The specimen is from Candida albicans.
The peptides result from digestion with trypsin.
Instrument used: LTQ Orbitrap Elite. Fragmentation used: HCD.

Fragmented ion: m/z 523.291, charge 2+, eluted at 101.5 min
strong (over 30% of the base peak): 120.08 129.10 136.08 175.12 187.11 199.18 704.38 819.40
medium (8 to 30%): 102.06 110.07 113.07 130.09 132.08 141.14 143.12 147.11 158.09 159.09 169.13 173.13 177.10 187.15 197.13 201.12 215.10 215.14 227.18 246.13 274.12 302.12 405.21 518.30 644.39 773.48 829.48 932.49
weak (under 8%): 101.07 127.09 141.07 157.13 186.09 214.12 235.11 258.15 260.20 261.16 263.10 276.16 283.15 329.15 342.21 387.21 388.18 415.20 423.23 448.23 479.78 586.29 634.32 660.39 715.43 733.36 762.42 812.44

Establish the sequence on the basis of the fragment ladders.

The neutral mass of the precursor (m/z 523.291, 2+) is 1044.567 Da.

y series, read from the C-terminus, beginning at water plus a proton (19.018):
y1 175.12: +156.10 = R
y3 405.21: +230.09 = maybe E + T, or M + V; order not shown
y4 518.30: +113.09 = L/I
y5 704.38: +186.08 = W
y6 819.40: +115.02 = D
y7 932.49: +113.09 = L/I
From the final y ion to the whole peptide (MH+): 113.08 = L/I

b ions read from the N-terminal end; the starting point is a proton (1.007):
b2 227.18: +226.17 = possibly L/I + L/I
b3 342.21: +115.03 = D

Sequence with mass gaps: LLDWL[230.09]R. Each L may be isoleucine.

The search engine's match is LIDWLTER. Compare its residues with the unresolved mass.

230.09 = TE (calculated 230.090)
Its calculated mass is 1044.560 Da, and the precursor gives 1044.567.

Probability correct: 99%
Peaks accounted for: a2 199.18; y6 819.40; y5 704.38; y1 175.12; y4 518.30; b2 227.18; W immonium 159.09; y3 405.21; y7 932.49; E immonium 102.06; y1-NH3 158.09; y3-NH3 388.18; b3 342.21; y3-H2O 387.21; int IDW 415.20